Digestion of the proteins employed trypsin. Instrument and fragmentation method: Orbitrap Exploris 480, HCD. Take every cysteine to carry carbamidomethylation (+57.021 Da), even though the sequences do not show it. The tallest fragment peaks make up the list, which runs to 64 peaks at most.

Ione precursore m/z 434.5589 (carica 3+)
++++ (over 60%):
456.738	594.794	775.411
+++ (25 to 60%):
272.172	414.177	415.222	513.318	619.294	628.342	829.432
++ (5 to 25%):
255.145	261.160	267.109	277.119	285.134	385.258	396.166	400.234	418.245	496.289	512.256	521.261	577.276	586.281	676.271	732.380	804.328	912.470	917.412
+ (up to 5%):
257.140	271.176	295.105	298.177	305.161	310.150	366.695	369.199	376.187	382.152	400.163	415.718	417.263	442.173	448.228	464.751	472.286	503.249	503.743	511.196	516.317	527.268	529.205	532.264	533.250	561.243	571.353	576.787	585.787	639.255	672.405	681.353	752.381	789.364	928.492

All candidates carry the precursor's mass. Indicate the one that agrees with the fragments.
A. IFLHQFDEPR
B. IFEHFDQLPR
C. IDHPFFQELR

Answer B: IFEHFDQLPR. The b and y ion matches total 4 for A, 13 for B and 1 for C.

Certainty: 0.99
Fragment matches: y7 2+ 456.738; y9 2+ 594.794; y6 775.411; y2 272.172; y5 628.342; internal-FEH 414.177; y4 513.318; internal-FE 277.119; y8-H2O 2+ 512.256; y7 912.470; y8 2+ 521.261; internal-EH 267.109; b2 261.160; y3 385.258; y2-NH3 255.145; b7 917.412; internal-FEH-H2O 396.166; internal-HF 285.134; y4-NH3 496.289; y9-NH3 2+ 586.281; internal-HFD 400.163; y7-NH3 2+ 448.228; internal-HF-CO 257.140; internal-FEHF 561.243; y9-H2O 2+ 585.787; b6 789.364; b4 527.268; internal-EHFD 529.205
Further peaks fit a co-eluting peptide: VFEVPISYHGR, charge 3, m/z 435.23; its peaks: y3 369.199; b3 376.187; y4 532.264; y5 619.294; y6 732.380; y7 829.432